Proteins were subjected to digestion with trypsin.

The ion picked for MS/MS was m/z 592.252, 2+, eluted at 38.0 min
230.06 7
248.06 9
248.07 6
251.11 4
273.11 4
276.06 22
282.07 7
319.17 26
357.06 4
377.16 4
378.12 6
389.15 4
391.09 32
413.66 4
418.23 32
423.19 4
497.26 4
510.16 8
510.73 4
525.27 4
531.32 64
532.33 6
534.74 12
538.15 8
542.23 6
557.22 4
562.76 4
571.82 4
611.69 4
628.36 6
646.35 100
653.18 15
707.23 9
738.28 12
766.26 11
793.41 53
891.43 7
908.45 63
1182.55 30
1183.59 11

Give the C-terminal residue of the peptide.
Residue: arginine (R).

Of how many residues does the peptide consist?
A total of 10 residues.

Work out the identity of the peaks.
319.17 -> y(3) | 418.23 -> y(4) | 531.32 -> y(5) | 646.35 -> y(6) | 793.41 -> y(7) | 534.74 -> y(9) 2+ | 276.06 -> b(2) | 391.09 -> b(3) | 538.15 -> b(4) | 653.18 -> b(5) | 766.26 -> b(6) | 248.07 -> a(2) | 510.16 -> a(4) | 378.12 -> int(DFD)

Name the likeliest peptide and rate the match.
DC[+57.0215]DFDLVSGR (prob. 99%)